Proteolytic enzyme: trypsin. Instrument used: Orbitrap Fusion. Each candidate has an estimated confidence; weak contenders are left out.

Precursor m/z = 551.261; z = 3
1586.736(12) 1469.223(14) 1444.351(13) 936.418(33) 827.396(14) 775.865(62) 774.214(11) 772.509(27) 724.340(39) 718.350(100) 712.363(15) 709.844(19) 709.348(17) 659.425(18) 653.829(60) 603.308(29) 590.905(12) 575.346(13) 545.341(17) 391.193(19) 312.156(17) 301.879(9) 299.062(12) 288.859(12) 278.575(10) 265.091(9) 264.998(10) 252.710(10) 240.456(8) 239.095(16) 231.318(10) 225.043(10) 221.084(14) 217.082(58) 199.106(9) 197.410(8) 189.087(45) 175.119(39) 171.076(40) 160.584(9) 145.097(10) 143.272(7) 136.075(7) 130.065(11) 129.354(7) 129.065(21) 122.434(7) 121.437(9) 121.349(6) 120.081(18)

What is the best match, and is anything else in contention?
TDETLRPDWFSER [confident, 99%]

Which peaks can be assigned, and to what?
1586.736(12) [?] 1469.223(14) [?] 1444.351(13) [?] 936.418(33) [y7] 827.396(14) [?] 775.865(62) [y12²⁺] 774.214(11) [?] 772.509(27) [?] 724.340(39) [y5] 718.350(100) [y11²⁺] 712.363(15) [?] 709.844(19) [y11-NH3²⁺] 709.348(17) [y11-H2O²⁺] 659.425(18) [?] 653.829(60) [y10²⁺] 603.308(29) [y9²⁺] 590.905(12) [?] 575.346(13) [?] 545.341(17) [?] 391.193(19) [y3] 312.156(17) [?] 301.879(9) [?] 299.062(12) [?] 288.859(12) [?] 278.575(10) [?] 265.091(9) [?] 264.998(10) [?] 252.710(10) [?] 240.456(8) [?] 239.095(16) [?] 231.318(10) [?] 225.043(10) [?] 221.084(14) [?] 217.082(58) [b2] 199.106(9) [?] 197.410(8) [?] 189.087(45) [a2] 175.119(39) [y1] 171.076(40) [?] 160.584(9) [?] 145.097(10) [?] 143.272(7) [?] 136.075(7) [?] 130.065(11) [?] 129.354(7) [?] 129.065(21) [?] 122.434(7) [?] 121.437(9) [?] 121.349(6) [?] 120.081(18) [imm F]

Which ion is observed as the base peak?
Ion y11²⁺ is the peak at m/z 718.350: the last 11 residues (ETLRPDWFSER), charge 2+.

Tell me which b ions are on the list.
b2.

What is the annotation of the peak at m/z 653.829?
Assignment for m/z 653.829: y10²⁺, i.e. the last 10 residues (TLRPDWFSER), charge 2+.